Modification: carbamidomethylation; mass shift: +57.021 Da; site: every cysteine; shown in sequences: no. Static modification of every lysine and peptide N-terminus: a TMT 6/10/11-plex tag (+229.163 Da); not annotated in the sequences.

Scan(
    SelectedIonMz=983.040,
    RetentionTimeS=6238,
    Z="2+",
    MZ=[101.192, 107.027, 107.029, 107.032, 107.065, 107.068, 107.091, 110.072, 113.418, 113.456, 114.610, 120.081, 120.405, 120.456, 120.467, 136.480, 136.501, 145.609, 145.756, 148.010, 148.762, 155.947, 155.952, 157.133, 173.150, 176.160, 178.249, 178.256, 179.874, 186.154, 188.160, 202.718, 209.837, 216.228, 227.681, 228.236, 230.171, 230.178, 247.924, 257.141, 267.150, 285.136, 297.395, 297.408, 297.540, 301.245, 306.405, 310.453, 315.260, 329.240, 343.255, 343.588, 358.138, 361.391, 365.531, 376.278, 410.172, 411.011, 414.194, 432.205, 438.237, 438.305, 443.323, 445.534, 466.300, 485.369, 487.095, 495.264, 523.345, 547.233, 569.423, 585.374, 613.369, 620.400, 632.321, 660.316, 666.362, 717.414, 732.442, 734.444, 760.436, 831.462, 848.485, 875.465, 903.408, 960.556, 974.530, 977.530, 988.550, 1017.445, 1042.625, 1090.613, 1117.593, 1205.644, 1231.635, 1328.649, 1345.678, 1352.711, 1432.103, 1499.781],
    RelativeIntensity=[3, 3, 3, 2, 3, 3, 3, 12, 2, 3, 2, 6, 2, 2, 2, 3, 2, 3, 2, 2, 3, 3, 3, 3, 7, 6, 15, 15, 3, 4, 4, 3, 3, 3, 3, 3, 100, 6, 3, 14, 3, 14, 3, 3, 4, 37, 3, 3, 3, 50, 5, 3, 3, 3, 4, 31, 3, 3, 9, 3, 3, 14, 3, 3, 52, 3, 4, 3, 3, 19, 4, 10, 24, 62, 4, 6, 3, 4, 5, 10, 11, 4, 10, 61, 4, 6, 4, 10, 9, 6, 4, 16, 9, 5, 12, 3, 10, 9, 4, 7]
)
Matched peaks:
376.278 y1 +K
523.345 y2 +F
620.400 y3 +P
734.444 y4 +N
848.485 y5 +N
977.530 y6 +E
1090.613 y7 +I
1205.644 y8 +D
1352.711 y9 +F
1499.781 y10 +F
329.240 b1 +V
466.300 b2 +H
613.369 b3 +F
760.436 b4 +F
875.465 b5 +D
988.550 b6 +I
1117.593 b7 +E
1231.635 b8 +N
1345.678 b9 +N
717.414 y4-17
831.462 y5-17
1328.649 b9-17
301.245 a1
438.305 a2
585.374 a3
732.442 a4
960.556 a6
974.530 prec-17^2
257.141 int(HF-28)
285.136 int(HF)
358.138 int(ENN)
410.172 int(FFD)
432.205 int(HFF)
547.233 int(HFFD)
110.072 Imm-H
120.081 Imm-F
230.171 cleaved tag
Peptide: VHFFDIENNPFK
Posterior probability: 99%
Other candidates: none
Chemical formula: C88[13C]8H139N19[15N]2O23
Calculated mass: 1964.0562 Da
Explained intensity: 74%
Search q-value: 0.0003
Source protein: Diguanylate cyclase (Dhaf_3290, B8G2F8)
Location: 247-258
Protein's organism: Desulfitobacterium hafniense
Order not shown by the fragments: none

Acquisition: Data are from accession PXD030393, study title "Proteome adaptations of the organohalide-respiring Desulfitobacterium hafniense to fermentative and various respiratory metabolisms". The sample was obtained from Desulfitobacterium hafniense DCB-2. Experimental condition: strain: DCB-2; material: cells; extract: OFF-Gel peptide fraction; fraction: 05. Protease for the digest: trypsin. Instrument = Orbitrap Fusion Lumos; fragmentation = HCD.